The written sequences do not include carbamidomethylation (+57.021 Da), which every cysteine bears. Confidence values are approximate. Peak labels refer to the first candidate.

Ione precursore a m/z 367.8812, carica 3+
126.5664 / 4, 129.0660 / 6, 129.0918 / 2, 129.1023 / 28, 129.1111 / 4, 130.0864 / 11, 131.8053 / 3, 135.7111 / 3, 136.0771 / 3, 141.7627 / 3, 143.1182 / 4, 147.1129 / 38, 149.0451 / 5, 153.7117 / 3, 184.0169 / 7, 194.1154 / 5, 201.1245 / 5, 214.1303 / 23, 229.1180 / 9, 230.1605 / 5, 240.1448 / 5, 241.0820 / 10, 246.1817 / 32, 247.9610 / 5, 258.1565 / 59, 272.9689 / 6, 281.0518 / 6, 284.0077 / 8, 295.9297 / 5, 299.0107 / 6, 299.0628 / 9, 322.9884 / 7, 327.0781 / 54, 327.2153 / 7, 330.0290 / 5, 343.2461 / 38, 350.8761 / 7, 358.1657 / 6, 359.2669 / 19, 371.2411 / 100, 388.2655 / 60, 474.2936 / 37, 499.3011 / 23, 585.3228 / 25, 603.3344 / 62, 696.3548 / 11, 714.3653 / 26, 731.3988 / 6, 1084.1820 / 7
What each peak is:
371.2411	b3+
603.3344	y5+
258.1565	b2+
343.2461	a3+
147.1129	y1+
474.2936	y4+
246.1817	y2+
129.1023	y1-H2O+
714.3653	y6-NH3+
585.3228	y5-H2O+
499.3011	b4+
359.2669	y3+
130.0864	y1-NH3+
229.1180	internal-DL
731.3988	y6+
201.1245	internal-DL-CO
240.1448	b2-H2O+
230.1605	a2+
129.1111	a1+
Best candidate: RTLQEDLVK 0.99
PTMs: none | Precursor error: +2.5 ppm | Protein match: DNA-directed RNA polymerase II subunit RPB1 (POLR2A, P24928) | Protein positions: 932-940 | Organism: Homo sapiens | Neutral mass: 1100.622 Da | Residues whose order the peaks leave open: R1-T2

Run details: The analysed material came from Homo sapiens. Protein cleavage by trypsin. Fragmented using HCD.